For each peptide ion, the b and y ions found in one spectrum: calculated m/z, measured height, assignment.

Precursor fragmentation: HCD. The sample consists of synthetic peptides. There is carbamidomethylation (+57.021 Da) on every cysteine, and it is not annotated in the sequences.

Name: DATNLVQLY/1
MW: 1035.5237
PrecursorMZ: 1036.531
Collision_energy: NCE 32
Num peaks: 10
182.081 16 y1
187.071 9 b2
288.119 8 b3
295.165 4 y2
402.162 32 b4
423.224 5 y3
515.246 100 b5
614.314 25 b6
742.373 8 b7
855.457 7 b8

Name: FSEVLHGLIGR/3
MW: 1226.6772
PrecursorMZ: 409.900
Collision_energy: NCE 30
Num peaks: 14
175.119 5 y1
232.140 9 y2
235.108 8 b2
326.698 88 y6^2
345.224 10 y3
383.240 25 y7^2
432.774 18 y8^2
458.309 10 y4
497.296 13 y9^2
515.330 100 y5
540.812 56 y10^2
652.389 76 y6
765.473 30 y7
864.541 9 y8

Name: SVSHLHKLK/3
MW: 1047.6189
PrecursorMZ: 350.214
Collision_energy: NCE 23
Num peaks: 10
147.113 6 y1
187.108 10 b2
260.197 3 y2
319.721 1 y5^2
388.250 5 y6^2
388.292 2 y3
431.767 100 y7^2
481.301 14 y8^2
525.351 8 y4
638.435 11 y5